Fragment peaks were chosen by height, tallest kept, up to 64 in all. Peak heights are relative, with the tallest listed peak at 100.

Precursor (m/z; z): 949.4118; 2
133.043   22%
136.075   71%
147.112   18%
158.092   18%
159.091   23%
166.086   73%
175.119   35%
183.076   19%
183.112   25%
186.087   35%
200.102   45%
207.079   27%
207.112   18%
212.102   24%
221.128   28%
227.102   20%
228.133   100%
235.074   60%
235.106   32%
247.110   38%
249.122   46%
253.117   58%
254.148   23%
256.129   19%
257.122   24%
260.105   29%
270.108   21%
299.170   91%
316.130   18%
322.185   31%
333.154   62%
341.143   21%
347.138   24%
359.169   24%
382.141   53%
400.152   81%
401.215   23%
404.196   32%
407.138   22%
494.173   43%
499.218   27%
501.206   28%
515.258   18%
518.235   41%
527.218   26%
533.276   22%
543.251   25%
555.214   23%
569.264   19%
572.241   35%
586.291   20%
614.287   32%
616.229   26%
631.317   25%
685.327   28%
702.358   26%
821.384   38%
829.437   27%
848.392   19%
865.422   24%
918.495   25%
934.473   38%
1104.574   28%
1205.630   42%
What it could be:
1. INAFNAAYGTESC[Carbamidomethyl]VM[Oxidation]SF (confidence 99%)
Calculated mass: 1896.8022 Da; Intensity explained: 45%; Cleavages seen: 9 of 16; Specificity: one end was not made by the enzyme
Assigned peaks: 228.133 (b2), 299.170 (b3), 400.152 (y3), 166.086 (y1), 136.075 (imm(Y)), 333.154 (int NAF), 253.117 (y2), 382.141 (y3-H2O), 494.173 (int SC[Carbamidomethyl]VM[Oxidation]), 235.106 (y2-H2O), 614.287 (b6-NH3), 685.327 (b7-NH3), 499.218 (y4), 702.358 (b7), 631.317 (b6), 543.251 (b5-NH3), 257.122 (int NAA), 865.422 (b8), 347.138 (int SC[Carbamidomethyl]V), 407.138 (int C[Carbamidomethyl]VM[Oxidation]), 133.043 (imm(C(cam))), 848.392 (b8-NH3)

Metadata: Sample from Phaeodactylum tricornutum. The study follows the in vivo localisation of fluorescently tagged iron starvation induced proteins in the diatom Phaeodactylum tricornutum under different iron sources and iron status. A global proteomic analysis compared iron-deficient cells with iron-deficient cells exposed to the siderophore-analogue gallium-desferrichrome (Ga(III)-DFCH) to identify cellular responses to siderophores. Enzyme: trypsin. Data acquired on Q Exactive Plus.